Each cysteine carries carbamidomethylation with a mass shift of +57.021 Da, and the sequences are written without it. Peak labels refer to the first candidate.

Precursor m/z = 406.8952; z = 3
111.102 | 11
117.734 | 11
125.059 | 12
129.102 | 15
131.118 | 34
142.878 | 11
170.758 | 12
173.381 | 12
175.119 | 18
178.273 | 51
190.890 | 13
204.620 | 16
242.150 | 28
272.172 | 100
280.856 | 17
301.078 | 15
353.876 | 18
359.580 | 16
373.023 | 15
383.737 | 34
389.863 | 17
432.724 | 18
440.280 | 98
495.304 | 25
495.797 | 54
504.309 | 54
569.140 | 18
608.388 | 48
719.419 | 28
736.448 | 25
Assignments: 175.12: y1+ +R, 272.17: y2+ +P, 432.72: y7++, 242.15: b2+ +LQ, 383.74: y7-H3PO4++, 440.28: y8-H3PO4++, 504.31: y9-H3PO4++
Best match: LQLGLRVS(ph)PR
Probability correct: 0.98
Other candidates: -
Molecular formula: C50H92N17O16P | Bond coverage: 4 of 9 | Precursor neutral mass: 1217.664 Da | Residues the ladder does not order: L1-Q2, G4-S8

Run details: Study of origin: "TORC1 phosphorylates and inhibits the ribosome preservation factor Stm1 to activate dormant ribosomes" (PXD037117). Species in the dataset: Saccharomyces cerevisiae and Homo sapiens. Experimental condition: extract: phosphopeptides (Fe(III)-IMAC enrichment). Recorded on Orbitrap Fusion Lumos.